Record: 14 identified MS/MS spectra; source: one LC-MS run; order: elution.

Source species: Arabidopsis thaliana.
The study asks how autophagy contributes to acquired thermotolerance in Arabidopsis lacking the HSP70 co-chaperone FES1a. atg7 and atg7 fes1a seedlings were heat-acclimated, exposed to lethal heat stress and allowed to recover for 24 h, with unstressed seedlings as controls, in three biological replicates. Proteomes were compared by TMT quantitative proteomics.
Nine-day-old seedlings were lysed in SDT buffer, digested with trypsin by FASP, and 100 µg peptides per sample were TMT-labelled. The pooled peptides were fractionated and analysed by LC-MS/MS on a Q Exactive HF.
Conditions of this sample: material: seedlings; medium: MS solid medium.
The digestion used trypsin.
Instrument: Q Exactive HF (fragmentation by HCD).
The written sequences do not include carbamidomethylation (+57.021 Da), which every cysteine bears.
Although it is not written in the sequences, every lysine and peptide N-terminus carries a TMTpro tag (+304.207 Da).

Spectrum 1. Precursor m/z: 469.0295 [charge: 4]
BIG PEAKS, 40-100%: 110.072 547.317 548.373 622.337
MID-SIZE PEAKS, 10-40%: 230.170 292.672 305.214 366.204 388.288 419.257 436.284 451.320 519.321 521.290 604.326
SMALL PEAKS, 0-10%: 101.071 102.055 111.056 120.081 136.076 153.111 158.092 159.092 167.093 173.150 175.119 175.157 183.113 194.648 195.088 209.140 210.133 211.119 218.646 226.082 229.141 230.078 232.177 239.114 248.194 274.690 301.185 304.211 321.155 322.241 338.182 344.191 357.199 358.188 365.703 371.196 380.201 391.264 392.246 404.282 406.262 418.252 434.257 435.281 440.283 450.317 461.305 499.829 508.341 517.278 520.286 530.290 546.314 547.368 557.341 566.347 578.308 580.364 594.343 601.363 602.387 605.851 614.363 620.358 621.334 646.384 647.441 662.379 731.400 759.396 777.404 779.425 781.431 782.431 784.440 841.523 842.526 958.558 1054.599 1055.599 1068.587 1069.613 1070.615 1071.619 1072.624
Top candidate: NQVNDKDK (very strong)
Mods: only the fixed ones; Formula: C62[13C]21H140N16[15N]6O25; Precursor mass error: +0.1 ppm; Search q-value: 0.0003; Order not fixed by the main ion series: none
Assigned peaks: y1 451.320, y2 566.347, y3++ 499.829, y4++ 557.341, y5++ 614.363, b1 419.257, b2 547.317, b3 646.384, y5-NH3++ 605.851, b2-NH3 530.290, a1 391.264, a2 519.321, int NDK 662.379, int NDKD 777.404, imm Q 101.071, tag ion 305.214

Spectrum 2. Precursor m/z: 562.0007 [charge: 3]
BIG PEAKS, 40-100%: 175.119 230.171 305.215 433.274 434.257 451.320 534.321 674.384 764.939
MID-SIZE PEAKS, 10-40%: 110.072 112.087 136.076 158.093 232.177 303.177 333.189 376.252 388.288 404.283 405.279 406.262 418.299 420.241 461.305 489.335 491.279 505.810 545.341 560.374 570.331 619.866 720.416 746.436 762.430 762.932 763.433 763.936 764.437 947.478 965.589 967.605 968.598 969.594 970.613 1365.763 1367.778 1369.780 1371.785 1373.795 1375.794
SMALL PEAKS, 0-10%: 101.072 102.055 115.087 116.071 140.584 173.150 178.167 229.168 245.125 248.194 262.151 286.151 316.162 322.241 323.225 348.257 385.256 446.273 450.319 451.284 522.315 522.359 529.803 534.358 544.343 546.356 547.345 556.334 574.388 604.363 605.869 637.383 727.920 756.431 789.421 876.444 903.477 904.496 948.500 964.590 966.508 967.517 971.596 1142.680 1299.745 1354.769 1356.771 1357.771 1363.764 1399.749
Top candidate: KASDEVLASR (very strong)
Mods: only the fixed ones; Formula: C60[13C]14H128N16[15N]4O23; Precursor mass error: -0.6 ppm; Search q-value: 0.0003; Order not fixed by the main ion series: S3-D4
Assigned peaks: y1 175.119, y2 262.151, y3 333.189, y4 446.273, y5 545.341, y6 674.384, y8 876.444, y9 947.478, b4++ 505.810, b5++ 570.331, b6++ 619.866, y1-NH3 158.093, y2-NH3 245.125, y3-NH3 316.162, b9-H2O++ 746.436, imm E 102.055, imm R-NH3 112.087, tag ion 305.215

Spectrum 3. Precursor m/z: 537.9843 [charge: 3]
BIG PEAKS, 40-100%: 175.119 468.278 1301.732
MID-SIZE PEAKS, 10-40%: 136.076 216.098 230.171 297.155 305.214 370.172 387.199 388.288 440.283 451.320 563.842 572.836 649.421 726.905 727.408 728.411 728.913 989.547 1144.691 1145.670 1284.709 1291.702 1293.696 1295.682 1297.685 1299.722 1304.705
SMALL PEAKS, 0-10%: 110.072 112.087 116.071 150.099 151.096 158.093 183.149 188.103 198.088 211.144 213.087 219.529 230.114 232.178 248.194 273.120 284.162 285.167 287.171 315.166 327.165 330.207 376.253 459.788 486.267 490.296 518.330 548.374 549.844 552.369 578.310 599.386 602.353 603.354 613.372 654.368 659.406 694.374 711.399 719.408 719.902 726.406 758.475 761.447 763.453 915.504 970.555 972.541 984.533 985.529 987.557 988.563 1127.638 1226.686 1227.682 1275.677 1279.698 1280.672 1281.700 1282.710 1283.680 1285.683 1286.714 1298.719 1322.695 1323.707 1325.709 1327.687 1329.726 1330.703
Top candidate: YPEKVPDR (very strong)
Mods: only the fixed ones; Formula: C61[13C]14H120N14[15N]4O20; Precursor mass error: +2.1 ppm; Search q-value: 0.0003; Order not fixed by the main ion series: P2-E3, P6-D7
Assigned peaks: y1 175.119, y3 387.199, y4 486.267, y5++ 459.788, y7++ 572.836, b1 468.278, b3 694.374, b4++ 563.842, b5++ 613.372, y1-NH3 158.093, y2-NH3 273.120, y3-NH3 370.172, y7-NH3 1127.638, a1 440.283, int PEK 659.406, int PEKV 758.475, int PEKVPD 970.555, imm R-NH3 112.087, imm Y 136.076, tag ion 305.214

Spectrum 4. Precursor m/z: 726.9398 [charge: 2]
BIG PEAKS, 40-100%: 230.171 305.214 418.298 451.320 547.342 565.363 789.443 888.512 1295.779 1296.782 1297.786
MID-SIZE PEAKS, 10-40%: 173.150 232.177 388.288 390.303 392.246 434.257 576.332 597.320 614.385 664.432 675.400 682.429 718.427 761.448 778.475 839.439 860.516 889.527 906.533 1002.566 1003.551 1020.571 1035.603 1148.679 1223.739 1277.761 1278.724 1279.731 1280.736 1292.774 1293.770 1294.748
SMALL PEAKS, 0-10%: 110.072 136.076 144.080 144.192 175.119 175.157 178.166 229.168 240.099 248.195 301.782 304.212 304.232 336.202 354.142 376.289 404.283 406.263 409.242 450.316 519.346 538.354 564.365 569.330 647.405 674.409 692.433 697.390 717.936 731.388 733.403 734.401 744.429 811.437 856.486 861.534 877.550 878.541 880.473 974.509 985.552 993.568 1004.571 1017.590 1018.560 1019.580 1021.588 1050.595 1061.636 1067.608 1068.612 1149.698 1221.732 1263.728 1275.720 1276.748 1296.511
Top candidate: LEQNVNK (very strong)
Mods: only the fixed ones; Formula: C51[13C]14H111N13[15N]4O19; Precursor mass error: +3.9 ppm; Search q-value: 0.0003; Order not fixed by the main ion series: none
Assigned peaks: y1 451.320, y2 565.363, y3 664.432, y4 778.475, y5 906.533, b1 418.298, b2 547.342, b3 675.400, b4 789.443, b5 888.512, y4-NH3 761.448, a1 390.303, a2 519.346, a3 647.405, a5 860.516, precursor-H2O++ 717.936, precursor-NH3++ 718.427, tag ion 305.214

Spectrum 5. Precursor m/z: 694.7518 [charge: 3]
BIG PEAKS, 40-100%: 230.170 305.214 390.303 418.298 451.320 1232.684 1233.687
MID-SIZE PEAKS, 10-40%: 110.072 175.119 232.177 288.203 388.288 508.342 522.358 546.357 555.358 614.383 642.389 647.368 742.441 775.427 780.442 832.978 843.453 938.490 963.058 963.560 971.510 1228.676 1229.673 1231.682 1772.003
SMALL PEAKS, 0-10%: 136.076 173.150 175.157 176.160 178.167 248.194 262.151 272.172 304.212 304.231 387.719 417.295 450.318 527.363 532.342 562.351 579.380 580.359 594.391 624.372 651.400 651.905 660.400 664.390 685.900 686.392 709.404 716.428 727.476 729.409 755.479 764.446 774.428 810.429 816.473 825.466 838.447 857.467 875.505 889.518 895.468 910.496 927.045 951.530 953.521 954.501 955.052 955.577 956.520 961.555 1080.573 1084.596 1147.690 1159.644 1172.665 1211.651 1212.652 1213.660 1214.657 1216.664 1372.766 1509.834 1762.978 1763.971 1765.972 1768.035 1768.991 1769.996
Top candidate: LHSIKDEEAK (very strong)
Mods: only the fixed ones; Formula: C74[13C]21H159N17[15N]6O27; Precursor mass error: +1.6 ppm; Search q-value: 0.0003; Order not fixed by the main ion series: none
Assigned peaks: y1 451.320, y2 522.358, y3 651.400, y4 780.442, y5 895.468, y6++ 664.390, y8++ 764.446, y9++ 832.978, b1 418.298, b2 555.358, b3 642.389, b4 755.479, b5++ 594.391, b6++ 651.905, b7++ 716.428, b9++ 816.473, a1 390.303, a2 527.363, a4 727.476, imm H 110.072, tag ion 305.214
Probable second peptide in the scan: KVETSNKELEEEK (4+), giving y2 580.359, y3 709.404, y4 838.447, y5 951.530, y6 1080.573

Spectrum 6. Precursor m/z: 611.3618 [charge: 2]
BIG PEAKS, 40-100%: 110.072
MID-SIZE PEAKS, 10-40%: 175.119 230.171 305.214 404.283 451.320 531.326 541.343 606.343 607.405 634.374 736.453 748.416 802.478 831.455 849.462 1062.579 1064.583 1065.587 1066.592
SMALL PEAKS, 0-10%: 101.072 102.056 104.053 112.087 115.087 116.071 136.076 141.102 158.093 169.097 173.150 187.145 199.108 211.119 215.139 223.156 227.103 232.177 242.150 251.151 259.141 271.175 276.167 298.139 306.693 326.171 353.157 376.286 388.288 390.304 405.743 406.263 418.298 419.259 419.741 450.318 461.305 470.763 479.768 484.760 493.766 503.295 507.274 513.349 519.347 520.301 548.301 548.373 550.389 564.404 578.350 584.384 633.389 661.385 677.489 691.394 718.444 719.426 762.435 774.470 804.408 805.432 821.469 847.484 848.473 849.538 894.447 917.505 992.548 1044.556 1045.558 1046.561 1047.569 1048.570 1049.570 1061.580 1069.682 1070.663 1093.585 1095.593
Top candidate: DSVLQVTR (strong)
Mods: only the fixed ones; Formula: C46[13C]7H93N13[15N]2O17; Precursor mass error: +3.4 ppm; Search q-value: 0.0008; Order not fixed by the main ion series: none
Assigned peaks: y1 175.119, y2 276.167, y4 503.295, y7 802.478, b2 507.274, b3 606.343, b4 719.426, b5 847.484, y1-NH3 158.093, y2-NH3 259.141, a3 578.350, imm Q 101.072, imm R-NH3 112.087, tag ion 305.214
Probable second peptide in the scan: TIDGGTHIEGVK (3+), giving y1 451.320, b2 519.347, y2 550.389, b3 634.374, b4 691.394, y4 736.453, b5 748.416, b6 849.462, y5 849.538

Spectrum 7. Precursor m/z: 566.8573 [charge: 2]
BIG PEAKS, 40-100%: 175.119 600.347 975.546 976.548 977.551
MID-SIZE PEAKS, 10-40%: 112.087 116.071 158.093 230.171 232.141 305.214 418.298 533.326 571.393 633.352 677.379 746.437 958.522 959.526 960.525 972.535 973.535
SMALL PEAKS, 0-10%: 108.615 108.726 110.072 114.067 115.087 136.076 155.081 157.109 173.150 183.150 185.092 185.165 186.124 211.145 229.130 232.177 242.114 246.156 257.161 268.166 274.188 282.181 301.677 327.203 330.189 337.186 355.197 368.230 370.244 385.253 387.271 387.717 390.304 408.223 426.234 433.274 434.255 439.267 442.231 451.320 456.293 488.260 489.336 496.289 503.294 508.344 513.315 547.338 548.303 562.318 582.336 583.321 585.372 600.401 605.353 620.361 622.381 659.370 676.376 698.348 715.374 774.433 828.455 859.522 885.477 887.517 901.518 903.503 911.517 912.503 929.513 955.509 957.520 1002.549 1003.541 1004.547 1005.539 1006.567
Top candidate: QEALLVR (very strong)
Mods: only the fixed ones; Formula: C44[13C]7H90N12[15N]2O14; Precursor mass error: +5.6 ppm; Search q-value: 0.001; Order not fixed by the main ion series: none
Assigned peaks: y1 175.119, y2 274.188, y3 387.271, y5 571.393, b1 433.274, b2 562.318, b3 633.352, b4 746.437, b5 859.522, y1-H2O 157.109, y1-NH3 158.093, y2-NH3 257.161, y3-NH3 370.244, a3 605.353, imm R-NH3 112.087, tag ion 305.214

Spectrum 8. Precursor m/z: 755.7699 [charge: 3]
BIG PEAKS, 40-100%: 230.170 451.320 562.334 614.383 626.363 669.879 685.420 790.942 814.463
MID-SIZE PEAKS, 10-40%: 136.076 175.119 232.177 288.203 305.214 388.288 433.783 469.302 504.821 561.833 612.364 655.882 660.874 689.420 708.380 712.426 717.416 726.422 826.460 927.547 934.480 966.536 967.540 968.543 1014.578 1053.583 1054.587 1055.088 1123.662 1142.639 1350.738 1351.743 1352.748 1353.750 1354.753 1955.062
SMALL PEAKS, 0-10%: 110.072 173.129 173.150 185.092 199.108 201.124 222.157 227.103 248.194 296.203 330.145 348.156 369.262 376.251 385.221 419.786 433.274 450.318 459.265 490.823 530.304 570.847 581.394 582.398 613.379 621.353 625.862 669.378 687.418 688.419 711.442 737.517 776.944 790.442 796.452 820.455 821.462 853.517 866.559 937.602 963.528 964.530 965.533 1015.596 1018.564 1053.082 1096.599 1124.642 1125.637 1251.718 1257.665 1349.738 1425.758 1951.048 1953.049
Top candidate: KEAADQSLEAYK (very strong)
Mods: only the fixed ones; Formula: C82[13C]21H168N18[15N]6O31; Precursor mass error: +2.0 ppm; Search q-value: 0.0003; Order not fixed by the main ion series: none
Assigned peaks: y1 451.320, y2 614.383, y3 685.420, y4 814.463, y5 927.547, y6 1014.578, y7 1142.639, y8 1257.665, b1 737.517, b1++ 369.262, b2 866.559, b2++ 433.783, b3 937.602, b3++ 469.302, b4++ 504.821, b5 1123.662, b5++ 562.334, b6 1251.718, b6++ 626.363, b7++ 669.879, b8++ 726.422, b9++ 790.942, b10++ 826.460, y4-H2O 796.452, b7-H2O++ 660.874, b8-H2O++ 717.416, int SL-CO 173.129, int SL 201.124, imm Y 136.076, tag ion 305.214

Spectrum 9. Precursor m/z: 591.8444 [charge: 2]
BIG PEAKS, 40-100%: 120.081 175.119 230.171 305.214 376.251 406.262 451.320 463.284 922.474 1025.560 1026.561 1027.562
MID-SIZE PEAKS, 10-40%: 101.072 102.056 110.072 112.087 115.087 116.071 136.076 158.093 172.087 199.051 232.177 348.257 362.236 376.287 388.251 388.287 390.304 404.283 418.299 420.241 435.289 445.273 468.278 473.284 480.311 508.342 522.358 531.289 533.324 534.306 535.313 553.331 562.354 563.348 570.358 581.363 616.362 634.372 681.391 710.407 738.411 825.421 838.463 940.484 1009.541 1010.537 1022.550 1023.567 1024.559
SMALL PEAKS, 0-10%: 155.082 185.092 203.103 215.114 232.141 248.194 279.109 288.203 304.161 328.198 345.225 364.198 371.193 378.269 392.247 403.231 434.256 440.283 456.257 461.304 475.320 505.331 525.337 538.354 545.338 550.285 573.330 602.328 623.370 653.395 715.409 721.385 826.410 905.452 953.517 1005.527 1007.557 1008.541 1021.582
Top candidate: YIEQLGR (very strong)
Mods: only the fixed ones; Formula: C47[13C]7H88N12[15N]2O15; Precursor mass error: +1.1 ppm; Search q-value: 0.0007; Order not fixed by the main ion series: none
Assigned peaks: y1 175.119, y2 232.141, y3 345.225, y4 473.284, y5 602.328, y6 715.409, b1 468.278, b2 581.363, b3 710.407, b4 838.463, y1-NH3 158.093, y2-NH3 215.114, y3-NH3 328.198, y4-NH3 456.257, b2-H2O 563.348, a1 440.283, imm Q 101.072, imm E 102.056, imm R-NH3 112.087, imm Y 136.076, tag ion 305.214

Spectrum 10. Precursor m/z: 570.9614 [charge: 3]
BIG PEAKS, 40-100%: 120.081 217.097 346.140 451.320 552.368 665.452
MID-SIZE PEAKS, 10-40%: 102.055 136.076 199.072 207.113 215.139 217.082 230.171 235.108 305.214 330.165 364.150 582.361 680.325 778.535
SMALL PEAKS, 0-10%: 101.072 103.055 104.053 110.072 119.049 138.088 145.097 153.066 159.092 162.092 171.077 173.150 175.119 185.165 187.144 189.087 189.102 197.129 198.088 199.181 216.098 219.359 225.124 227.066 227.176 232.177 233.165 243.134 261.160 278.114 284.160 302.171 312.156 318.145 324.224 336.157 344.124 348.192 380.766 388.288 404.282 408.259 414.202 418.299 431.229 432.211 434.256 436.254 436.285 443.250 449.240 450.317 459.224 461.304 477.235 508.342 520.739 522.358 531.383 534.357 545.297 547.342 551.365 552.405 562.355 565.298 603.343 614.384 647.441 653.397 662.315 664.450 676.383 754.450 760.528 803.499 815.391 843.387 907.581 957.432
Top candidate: MEDYNTAMK (very strong)
Mods: only the fixed ones; Formula: C61[13C]14H121N13[15N]4O23S2; Precursor mass error: +0.6 ppm; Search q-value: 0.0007; Order not fixed by the main ion series: none
Assigned peaks: y1 451.320, y2 582.361, y3 653.397, y4 754.450, b1 436.254, b2 565.298, b3 680.325, b4 843.387, b5 957.432, b3-H2O 662.315, a1 408.259, a4 815.391, imm E 102.055, imm M 104.053, imm Y 136.076, tag ion 305.214

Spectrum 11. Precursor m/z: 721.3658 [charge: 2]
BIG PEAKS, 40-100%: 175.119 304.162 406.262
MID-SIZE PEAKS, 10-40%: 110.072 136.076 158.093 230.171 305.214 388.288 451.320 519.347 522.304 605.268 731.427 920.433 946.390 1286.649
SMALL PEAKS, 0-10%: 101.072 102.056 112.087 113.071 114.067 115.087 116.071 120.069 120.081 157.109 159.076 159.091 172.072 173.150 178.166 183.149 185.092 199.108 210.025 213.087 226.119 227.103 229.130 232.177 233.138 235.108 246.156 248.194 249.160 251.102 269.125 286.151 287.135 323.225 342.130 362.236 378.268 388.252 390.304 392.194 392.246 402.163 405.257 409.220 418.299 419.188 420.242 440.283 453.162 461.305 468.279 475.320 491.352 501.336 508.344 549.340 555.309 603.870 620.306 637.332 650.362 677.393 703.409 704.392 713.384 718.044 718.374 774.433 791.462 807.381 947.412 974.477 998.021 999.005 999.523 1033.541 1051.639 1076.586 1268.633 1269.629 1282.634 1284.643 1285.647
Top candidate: YSYSDLYAR (very strong)
Mods: only the fixed ones; Formula: C60[13C]7H97N13[15N]2O20; Precursor mass error: -2.7 ppm; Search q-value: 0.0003; Order not fixed by the main ion series: none
Assigned peaks: y1 175.119, y2 246.156, y3 409.220, y4 522.304, y5 637.332, b1 468.279, b2 555.309, b3 718.374, b5 920.433, y1-H2O 157.109, y1-NH3 158.093, y2-NH3 229.130, y3-NH3 392.194, y5-NH3 620.306, a1 440.283, int SYSD 453.162, imm R-NH3 112.087, imm Y 136.076, tag ion 305.214

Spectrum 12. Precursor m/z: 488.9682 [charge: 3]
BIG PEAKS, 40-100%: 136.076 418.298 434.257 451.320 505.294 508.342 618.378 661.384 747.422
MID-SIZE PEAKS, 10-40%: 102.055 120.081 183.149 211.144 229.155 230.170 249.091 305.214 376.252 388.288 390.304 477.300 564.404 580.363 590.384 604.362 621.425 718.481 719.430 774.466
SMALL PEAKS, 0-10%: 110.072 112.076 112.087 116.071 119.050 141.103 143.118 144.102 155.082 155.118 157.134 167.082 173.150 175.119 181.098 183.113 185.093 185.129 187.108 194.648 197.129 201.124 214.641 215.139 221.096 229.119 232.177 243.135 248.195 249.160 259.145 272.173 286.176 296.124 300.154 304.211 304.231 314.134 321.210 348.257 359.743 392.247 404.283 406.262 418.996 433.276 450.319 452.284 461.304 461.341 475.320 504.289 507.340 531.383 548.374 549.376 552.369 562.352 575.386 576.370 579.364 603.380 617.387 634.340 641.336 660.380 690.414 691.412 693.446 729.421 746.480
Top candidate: EALEPLGK (very strong)
Mods: only the fixed ones; Formula: C54[13C]14H115N11[15N]4O19; Precursor mass error: -1.2 ppm; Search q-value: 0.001; Order not fixed by the main ion series: none
Assigned peaks: y1 451.320, y2 508.342, y3 621.425, y4 718.481, y4++ 359.743, b1 434.257, b2 505.294, b3 618.378, b4 747.422, a1 406.262, a2 477.300, a3 590.384, a4 719.430, imm E 102.055, tag ion 305.214

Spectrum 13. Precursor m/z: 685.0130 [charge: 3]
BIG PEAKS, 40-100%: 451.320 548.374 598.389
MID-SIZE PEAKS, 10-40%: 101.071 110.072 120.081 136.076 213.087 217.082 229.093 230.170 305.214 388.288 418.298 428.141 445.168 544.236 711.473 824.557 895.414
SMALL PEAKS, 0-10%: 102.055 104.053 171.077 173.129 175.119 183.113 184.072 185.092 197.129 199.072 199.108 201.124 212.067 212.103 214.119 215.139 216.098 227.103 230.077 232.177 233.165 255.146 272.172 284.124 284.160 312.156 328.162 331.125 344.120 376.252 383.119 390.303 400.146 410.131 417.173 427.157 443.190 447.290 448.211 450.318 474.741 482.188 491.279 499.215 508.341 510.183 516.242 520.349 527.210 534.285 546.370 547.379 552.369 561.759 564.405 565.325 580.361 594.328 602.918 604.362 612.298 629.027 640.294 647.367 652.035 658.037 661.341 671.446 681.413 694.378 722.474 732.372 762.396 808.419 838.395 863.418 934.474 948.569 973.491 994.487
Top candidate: IM[Oxidation]ENPDVAMAFQNPR (strong)
Mods: oxidation on M2; Formula: C82[13C]7H142N22[15N]2O27S2; Precursor mass error: +3.8 ppm; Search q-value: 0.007; Order not fixed by the main ion series: M2-E3, P5-A8, F11-N13
Assigned peaks: y1 175.119, y2 272.172, y5 661.341, y6 732.372, y7 863.418, b1 418.298, b3 694.378, b4 808.419, y2-NH3 255.146, a1 390.303, imm Q 101.071, imm E 102.055, imm M 104.053, imm F 120.081, tag ion 305.214

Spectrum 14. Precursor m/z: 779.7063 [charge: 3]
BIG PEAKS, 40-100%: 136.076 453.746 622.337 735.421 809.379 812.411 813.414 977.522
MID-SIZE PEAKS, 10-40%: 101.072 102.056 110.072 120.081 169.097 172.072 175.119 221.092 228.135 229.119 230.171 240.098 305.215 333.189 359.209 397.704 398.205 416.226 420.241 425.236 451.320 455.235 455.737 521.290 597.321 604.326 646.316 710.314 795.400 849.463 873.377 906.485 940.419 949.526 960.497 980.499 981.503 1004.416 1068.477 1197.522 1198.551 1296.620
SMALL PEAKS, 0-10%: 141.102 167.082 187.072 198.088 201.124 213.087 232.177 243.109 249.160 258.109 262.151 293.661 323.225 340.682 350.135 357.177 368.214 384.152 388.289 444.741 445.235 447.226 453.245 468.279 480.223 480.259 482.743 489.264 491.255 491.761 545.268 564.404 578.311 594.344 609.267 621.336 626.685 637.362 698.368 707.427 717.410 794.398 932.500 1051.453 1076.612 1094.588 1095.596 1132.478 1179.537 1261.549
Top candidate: DTTLNGAVEQMYTEM[Oxidation]ASR (very strong)
Mods: oxidation on M15; Formula: C90[13C]7H158N24[15N]2O36S2; Precursor mass error: +0.9 ppm; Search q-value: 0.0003; Order not fixed by the main ion series: V8-E9
Assigned peaks: y1 175.119, y2 262.151, y3 333.189, y4 480.223, y5 609.267, y6 710.314, y7 873.377, y8 1004.416, y9 1132.478, b1 420.241, b2 521.290, b3 622.337, b4 735.421, b5 849.463, b6 906.485, b7 977.522, y4-CH4SO 416.226, y5-CH4SO 545.268, y6-CH4SO 646.316, y7-CH4SO 809.379, y8-CH4SO 940.419, y9-CH4SO 1068.477, y10-CH4SO 1197.522, b3-H2O 604.326, b4-H2O 717.410, b7-NH3 960.497, a3 594.344, a4 707.427, a7 949.526, int GAV 228.135, int NGA 243.109, int VEQ 357.177, imm Q 101.072, imm E 102.056, imm Y 136.076, tag ion 305.215